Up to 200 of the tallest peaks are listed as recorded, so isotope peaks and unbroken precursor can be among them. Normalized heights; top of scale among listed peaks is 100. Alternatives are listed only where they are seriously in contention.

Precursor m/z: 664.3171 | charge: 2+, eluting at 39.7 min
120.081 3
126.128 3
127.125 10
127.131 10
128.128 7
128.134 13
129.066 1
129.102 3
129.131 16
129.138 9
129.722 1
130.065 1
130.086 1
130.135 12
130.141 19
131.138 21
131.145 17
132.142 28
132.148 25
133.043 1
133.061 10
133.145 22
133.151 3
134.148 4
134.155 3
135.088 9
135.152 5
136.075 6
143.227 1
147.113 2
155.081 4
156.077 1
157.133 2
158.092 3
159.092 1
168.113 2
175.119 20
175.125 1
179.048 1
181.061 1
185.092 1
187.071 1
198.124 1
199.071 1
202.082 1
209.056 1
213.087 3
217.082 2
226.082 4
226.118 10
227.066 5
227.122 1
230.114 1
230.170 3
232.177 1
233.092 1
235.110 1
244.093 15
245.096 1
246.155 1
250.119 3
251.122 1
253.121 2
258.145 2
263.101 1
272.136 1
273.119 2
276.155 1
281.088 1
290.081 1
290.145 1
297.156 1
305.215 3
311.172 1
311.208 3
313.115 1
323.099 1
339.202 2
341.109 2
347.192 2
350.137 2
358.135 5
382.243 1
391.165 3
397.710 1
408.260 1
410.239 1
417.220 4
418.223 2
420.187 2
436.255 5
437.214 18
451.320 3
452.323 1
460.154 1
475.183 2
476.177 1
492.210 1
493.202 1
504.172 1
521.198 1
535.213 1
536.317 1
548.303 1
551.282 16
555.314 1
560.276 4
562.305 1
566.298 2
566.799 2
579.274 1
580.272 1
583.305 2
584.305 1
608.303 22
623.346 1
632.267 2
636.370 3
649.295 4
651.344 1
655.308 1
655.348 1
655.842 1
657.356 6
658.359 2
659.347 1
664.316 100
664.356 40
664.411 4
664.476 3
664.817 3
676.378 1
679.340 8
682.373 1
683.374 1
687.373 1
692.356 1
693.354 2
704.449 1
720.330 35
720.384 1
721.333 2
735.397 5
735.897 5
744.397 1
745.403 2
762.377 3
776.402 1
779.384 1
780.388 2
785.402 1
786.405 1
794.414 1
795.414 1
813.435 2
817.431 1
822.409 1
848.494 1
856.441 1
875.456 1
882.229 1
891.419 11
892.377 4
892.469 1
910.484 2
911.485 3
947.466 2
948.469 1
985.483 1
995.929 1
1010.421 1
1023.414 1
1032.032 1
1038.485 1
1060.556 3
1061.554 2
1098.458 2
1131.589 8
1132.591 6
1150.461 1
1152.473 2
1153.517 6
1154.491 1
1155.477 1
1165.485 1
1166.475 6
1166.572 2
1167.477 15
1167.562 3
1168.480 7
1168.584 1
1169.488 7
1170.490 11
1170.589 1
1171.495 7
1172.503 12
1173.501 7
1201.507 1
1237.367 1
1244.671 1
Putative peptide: (+304.21)-MGDAPDFDR, 0.99
PTMs: a TMTpro tag on the N-terminus; Precursor mass error: -0.2 ppm; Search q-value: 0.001; Peptide ends: one end was not made by the enzyme
Ion assignments:
120.081,imm. F
126.128,reporter
127.125,reporter
127.131,reporter
128.128,reporter
128.134,reporter
129.131,reporter
129.138,reporter
130.135,reporter
130.141,reporter
131.138,reporter
131.145,reporter
132.142,reporter
132.148,reporter
133.145,reporter
133.151,reporter
134.148,reporter
134.155,reporter
135.152,reporter
158.092,y1-NH3
175.119,y1
244.093,int(GDA)
245.096,int(GDA) isotope
272.136,y2-H2O
273.119,y2-NH3
290.145,y2
305.215,intact tag
408.260,a1
420.187,y3-NH3
436.255,b1
437.214,y3
475.183,int(PDFD)
535.213,y4-NH3
608.303,b3
632.267,y5-NH3
649.295,y5
651.344,a4
655.308,parent-H2O++
664.316,parent++
679.340,b4
720.330,y6
721.333,y6 isotope
891.419,b6
892.377,y8
1038.485,b7
1153.517,b8

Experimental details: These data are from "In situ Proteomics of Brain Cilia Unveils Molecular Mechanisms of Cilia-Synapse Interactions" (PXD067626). The sample under study is from Mus musculus. Sample conditions: extract: streptavidin-enriched biotinylated proteins; fraction: fraction 2. Proteins were subjected to digestion with trypsin. The fragmentation method was HCD.